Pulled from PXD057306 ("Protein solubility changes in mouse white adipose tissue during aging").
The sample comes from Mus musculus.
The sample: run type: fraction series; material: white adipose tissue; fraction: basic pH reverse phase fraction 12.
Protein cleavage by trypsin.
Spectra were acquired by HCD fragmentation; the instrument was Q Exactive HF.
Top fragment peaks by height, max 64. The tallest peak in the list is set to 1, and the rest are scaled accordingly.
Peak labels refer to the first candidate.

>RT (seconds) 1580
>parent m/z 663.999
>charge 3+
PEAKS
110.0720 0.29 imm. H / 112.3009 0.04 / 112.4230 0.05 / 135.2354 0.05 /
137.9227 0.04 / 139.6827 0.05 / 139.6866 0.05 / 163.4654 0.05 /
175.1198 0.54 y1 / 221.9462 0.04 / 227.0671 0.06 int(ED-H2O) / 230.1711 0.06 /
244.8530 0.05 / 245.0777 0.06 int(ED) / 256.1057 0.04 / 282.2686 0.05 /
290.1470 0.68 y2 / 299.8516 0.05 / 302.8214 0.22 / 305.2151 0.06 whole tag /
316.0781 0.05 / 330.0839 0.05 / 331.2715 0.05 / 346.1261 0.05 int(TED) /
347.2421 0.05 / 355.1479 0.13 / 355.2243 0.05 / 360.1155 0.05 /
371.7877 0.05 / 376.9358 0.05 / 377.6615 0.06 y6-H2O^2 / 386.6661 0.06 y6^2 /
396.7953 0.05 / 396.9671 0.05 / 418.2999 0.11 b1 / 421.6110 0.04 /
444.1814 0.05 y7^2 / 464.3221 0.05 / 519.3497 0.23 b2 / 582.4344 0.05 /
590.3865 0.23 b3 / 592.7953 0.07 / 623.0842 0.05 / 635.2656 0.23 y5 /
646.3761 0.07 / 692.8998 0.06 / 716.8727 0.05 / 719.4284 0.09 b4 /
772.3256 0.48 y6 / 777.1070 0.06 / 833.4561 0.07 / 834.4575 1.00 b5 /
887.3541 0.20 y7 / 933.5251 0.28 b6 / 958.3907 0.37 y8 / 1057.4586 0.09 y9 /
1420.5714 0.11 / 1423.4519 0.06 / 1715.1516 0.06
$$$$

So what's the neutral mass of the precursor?
The m/z less the proton mass (1.00728), all multiplied by 3, is 1988.975 Da.

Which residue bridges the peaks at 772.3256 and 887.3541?
Between the peaks lies a gap of 115.0285, matching aspartate (D), for which the residue mass is 115.0269.

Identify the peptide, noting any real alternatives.
- (+304.21)-LTAEDVVADHTEDDR (prob. 99%)

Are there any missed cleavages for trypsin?
It has none.